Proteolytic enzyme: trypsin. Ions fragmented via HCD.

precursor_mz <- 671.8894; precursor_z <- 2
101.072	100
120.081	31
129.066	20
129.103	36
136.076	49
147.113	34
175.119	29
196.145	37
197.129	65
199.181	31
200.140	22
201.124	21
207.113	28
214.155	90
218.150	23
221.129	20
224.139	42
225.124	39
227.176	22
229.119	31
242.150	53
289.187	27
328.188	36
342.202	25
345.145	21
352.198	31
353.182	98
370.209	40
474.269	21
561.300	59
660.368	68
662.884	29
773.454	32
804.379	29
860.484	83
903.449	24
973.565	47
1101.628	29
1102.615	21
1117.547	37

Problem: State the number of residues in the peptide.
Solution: It contains 13 residues.

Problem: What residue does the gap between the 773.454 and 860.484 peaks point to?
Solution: The gap equals 87.030 and corresponds to serine (S), which has a residue mass of 87.032.

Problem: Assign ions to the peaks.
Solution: 101.072 [a1] | 129.103 [y1-H2O] | 147.113 [y1] | 200.140 [y2-H2O] | 201.124 [y2-NH3] | 214.155 [a2] | 218.150 [y2] | 224.139 [b2-H2O] | 225.124 [b2-NH3] | 242.150 [b2] | 289.187 [y3] | 352.198 [b3-H2O] | 353.182 [b3-NH3] | 370.209 [b3] | 474.269 [y5] | 561.300 [y6] | 660.368 [y7] | 662.884 [precursor-H2O²⁺] | 773.454 [y8] | 860.484 [y9] | 973.565 [y10] | 1101.628 [y11]

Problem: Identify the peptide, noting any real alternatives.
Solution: QLQLSIVSGQAAK
How sure: firm, 99%
Not ruled out: none in contention
Probable co-eluting peptide: ILDVVNMQGAQR [z=2] - 175.119 [y1] | 227.176 [b2] | 342.202 [b3] | 804.379 [y7] | 903.449 [y8] | 1117.547 [y10]